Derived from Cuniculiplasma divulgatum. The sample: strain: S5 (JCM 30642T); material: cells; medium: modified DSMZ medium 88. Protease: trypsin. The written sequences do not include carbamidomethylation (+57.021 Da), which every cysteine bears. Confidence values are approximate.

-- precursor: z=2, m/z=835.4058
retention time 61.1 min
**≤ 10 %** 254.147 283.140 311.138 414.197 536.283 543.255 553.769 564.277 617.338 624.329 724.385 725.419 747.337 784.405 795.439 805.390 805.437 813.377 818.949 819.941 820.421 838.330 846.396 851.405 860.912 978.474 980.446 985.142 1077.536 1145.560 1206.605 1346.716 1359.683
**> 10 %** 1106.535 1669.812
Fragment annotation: [(283.140, "a2"), (311.138, "b2"), (536.283, "a5"), (553.769, "y10^2"), (564.277, "b5"), (1106.535, "y10"), (1359.683, "y13"), (1669.812, "precursor")]
Proposed sequence: YFPGVPSPVVHPENM - 0.35
Measured neutral mass: 1668.797 Da